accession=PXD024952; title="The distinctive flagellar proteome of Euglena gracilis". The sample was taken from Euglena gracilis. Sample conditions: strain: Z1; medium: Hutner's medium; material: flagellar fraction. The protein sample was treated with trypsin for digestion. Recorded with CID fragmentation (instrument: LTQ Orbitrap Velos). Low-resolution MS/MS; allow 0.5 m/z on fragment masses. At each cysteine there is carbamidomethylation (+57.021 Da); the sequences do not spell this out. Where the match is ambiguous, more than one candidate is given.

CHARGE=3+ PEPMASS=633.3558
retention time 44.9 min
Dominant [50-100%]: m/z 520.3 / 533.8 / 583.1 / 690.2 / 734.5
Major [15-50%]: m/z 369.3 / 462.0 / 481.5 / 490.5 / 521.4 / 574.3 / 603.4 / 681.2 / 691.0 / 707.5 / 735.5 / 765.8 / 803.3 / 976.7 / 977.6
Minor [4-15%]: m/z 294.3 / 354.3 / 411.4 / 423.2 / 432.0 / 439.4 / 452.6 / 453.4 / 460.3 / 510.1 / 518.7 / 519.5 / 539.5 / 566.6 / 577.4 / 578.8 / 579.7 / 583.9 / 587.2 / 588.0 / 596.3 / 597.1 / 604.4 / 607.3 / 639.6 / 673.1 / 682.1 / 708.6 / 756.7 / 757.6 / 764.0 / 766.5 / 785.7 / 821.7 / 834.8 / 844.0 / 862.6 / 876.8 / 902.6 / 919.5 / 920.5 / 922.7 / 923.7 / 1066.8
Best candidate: VLRPLQNTGGQLTPEFK (high, 99%)
Mods: none
Error: +1.8 ppm
Matched intensity: 68%
Cleavages seen: 12 of 16
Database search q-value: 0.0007
Source protein: malate synthase (MS-ICL, Q8LPA6)
Position in protein: 569-585
Residues whose order the peaks leave open: V1-R3, P4-Q6
Annotated peaks: 294.3: y2 | 354.3: b6++ | 369.3: b3 | 411.4: b7++ | 423.2: y3 | 432.0: y7++ | 460.3: y8++ | 462.0: b8++ | 481.5: b9-H2O++ | 490.5: b9++ | 520.3: y4 | 521.4: y4 isotope | 539.5: y10++ | 583.1: b11++ | 596.3: y11++ | 603.4: y5-H2O | 639.6: b12++ | 681.2: b13-H2O++ | 690.2: b13++ | 707.5: b6 | 708.6: b6 isotope | 734.5: y6 | 735.5: y6 isotope | 756.7: y14-H2O++ | 765.8: y14++ | 803.3: b15++ | 821.7: b7 | 862.6: y7 | 876.8: b16++ | 902.6: y8-NH3 | 919.5: y8 | 922.7: b8 | 923.7: b8 isotope | 976.7: y9 | 977.6: y9 isotope